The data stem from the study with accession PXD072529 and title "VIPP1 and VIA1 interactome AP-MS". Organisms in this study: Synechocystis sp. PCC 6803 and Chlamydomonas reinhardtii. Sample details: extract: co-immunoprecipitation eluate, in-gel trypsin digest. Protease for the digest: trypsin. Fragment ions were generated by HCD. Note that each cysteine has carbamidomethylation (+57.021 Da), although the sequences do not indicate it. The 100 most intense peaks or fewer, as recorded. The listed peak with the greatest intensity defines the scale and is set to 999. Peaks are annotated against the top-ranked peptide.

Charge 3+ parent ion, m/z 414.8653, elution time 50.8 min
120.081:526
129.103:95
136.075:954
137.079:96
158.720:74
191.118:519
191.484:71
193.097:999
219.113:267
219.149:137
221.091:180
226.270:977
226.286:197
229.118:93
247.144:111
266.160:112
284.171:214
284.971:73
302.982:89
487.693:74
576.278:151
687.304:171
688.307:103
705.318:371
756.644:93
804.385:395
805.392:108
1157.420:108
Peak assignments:
a2	193.097
Y immonium	136.075
F immonium	120.081
internal-AF-CO	191.118
y6	804.385
y5	705.318
internal-AF	219.113
y2	284.171
b2	221.091
y5-H2O	687.304
y4	576.278
internal-FV-CO	219.149
y2-H2O	266.160
internal-FV	247.144
y6 13C	805.392
y5-H2O 13C	688.307
Y immonium 13C	137.079
y1-H2O	129.103
internal-VE	229.118
Proposed sequence: GYAFVEYEHK
ID confidence: 0.99
PTMs: none
Molecular formula: C59H79N13O17
Theoretical neutral mass: 1241.5717 Da
Precursor error: +1.9 ppm
Intensity explained: 76%
Cleavages seen: 5 of 9
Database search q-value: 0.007
Source protein: Uncharacterized protein (CHLRE_16g656250v5, A8J8G5)
Position in protein: 192-201
Organism: Chlamydomonas reinhardtii
Order taken from the database: G1-Y2, A3-F4, Y7-E8, H9-K10